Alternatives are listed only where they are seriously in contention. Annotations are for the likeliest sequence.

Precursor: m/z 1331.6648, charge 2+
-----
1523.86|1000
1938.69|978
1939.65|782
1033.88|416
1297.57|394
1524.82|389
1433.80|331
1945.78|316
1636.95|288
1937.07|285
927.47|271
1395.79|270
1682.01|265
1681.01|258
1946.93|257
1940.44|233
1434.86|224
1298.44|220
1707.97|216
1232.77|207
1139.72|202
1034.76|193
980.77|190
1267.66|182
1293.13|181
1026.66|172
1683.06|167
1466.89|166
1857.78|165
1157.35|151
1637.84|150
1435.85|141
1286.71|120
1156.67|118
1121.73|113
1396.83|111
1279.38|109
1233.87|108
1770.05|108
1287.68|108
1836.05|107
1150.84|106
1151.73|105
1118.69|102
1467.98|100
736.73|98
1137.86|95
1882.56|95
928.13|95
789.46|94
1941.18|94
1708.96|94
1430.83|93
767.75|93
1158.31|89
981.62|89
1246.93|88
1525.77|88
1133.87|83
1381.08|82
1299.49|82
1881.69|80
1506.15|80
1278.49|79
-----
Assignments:
- y14, 1523.86
- y14 M+1, 1524.82
- y15, 1636.95
- y18, 1937.07
- y12, 1395.79
- y16, 1707.97
- y11, 1232.77
- b13, 1139.72
- b15, 1267.66
- b12, 1026.66
- y13, 1466.89
- y15 M+1, 1637.84
- b13-18, 1121.73
- y12 M+1, 1396.83
- y11 M+1, 1233.87
- y17, 1836.05
- y10, 1118.69
- y13 M+1, 1467.98
- y7, 789.46
- y16 M+1, 1708.96
- b16, 1430.83
- y25^2, 1246.93
Sequence: VAAGEAGGITQAIGAYNTEVEVEGEVK, probability 90%
Molecular formula: C114H184N30O43
Error: +0.6 ppm
Matched intensity: 36%
Cleavages seen: 11 of 26
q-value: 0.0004
Protein: Translation initiation factor IF-2, chloroplastic (CHLRE_07g341850v5, A0A2K3DKN2)
Residues: 466-492
Stretches of unproven order: V1-A2, A3-I9, T18-V20, E21-K27

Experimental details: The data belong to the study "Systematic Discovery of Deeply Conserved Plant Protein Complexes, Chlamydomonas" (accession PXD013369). Taxon: Chlamydomonas reinhardtii. The sample: run type: fraction series; strain: UTEX 2337 (cell wall-less); material: whole cells; extract: nuclear extract (CelLytic PN kit); method: size exclusion fractionation (BioSep-SEC-s4000), Orbitrap Fusion; fraction: 27. Digestion enzyme: trypsin. Fragment m/z values are accurate only to about 0.5.